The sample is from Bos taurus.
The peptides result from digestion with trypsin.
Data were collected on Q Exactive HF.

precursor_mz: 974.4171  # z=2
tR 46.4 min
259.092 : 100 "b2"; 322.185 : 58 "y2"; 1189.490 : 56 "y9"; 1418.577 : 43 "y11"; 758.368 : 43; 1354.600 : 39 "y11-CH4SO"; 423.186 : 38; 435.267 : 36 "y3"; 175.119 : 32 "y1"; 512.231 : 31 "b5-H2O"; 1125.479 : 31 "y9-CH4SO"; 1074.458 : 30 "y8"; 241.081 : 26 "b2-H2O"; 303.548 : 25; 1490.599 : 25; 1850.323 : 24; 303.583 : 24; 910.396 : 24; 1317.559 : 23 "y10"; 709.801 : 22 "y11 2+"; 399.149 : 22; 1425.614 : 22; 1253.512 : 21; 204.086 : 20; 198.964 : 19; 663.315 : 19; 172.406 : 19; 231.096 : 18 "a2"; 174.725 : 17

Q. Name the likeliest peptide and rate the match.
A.
- EEISATQDSM[Oxidation]M[Oxidation]EEIFR [0.99]

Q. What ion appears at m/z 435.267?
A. The peak at m/z 435.267 is y3: the last 3 residues (IFR), charge 1+.

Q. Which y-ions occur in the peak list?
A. y1, y2, y3, y8, y9, y10 and y11.

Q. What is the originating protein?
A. Bleomycin hydrolase (BLMH, A0AAA9S1Z8), residues 216 to 231.

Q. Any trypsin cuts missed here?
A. It has none.